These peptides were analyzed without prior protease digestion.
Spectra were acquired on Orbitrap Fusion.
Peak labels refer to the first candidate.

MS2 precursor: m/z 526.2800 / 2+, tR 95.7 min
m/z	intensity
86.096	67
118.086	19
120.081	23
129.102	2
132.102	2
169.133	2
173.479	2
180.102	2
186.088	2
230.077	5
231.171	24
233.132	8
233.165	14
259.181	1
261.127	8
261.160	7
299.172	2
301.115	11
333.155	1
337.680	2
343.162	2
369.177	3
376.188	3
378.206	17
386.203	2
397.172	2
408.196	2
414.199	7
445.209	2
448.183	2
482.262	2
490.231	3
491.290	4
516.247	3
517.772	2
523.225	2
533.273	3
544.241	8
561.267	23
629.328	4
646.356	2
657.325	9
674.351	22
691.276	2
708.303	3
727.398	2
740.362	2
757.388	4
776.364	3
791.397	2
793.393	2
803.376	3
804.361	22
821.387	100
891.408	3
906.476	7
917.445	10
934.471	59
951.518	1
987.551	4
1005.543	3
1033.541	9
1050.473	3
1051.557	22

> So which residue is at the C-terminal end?
It is valine (V).

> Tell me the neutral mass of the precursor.
(m/z − 1.00728) × 2 = 1050.545 Da.

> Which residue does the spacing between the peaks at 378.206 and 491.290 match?
That is a gap of 113.084, so it matches leucine or isoleucine (L/I) (residue mass 113.084).

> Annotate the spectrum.
| m/z | ion |
|---|---|
| 118.086 | y1 |
| 231.171 | y2 |
| 378.206 | y3 |
| 491.290 | y4 |
| 791.397 | y7 |
| 261.160 | b2 |
| 376.188 | b3 |
| 490.231 | b4 |
| 561.267 | b5 |
| 674.351 | b6 |
| 821.387 | b7 |
| 934.471 | b8 |
| 727.398 | y7-CH4SO |
| 544.241 | b5-NH3 |
| 657.325 | b6-NH3 |
| 757.388 | b7-CH4SO |
| 803.376 | b7-H2O |
| 804.361 | b7-NH3 |
| 917.445 | b8-NH3 |
| 233.165 | a2 |
| 533.273 | a5 |
| 646.356 | a6 |
| 793.393 | a7 |
| 906.476 | a8 |
| 1051.557 | precursor |
| 186.088 | int(NA) |
| 230.077 | int(DN) |
| 233.132 | int(IM(+15.99)-CO) |
| 261.127 | int(IM(+15.99)) |
| 299.172 | int(NAI) |
| 301.115 | int(DNA) |
| 343.162 | int(LDN) |
| 414.199 | int(LDNA) |
| 86.096 | imm. L/I |
| 120.081 | imm. F |

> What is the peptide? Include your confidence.
FLDNAIM(+15.99)IV
Assignment confidence: 99%

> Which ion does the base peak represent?
The ion at m/z 821.387 is b7, corresponding to the first 7 residues (FLDNAIM), charge 1+.

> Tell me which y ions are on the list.
y1, y2, y3, y4 and y7.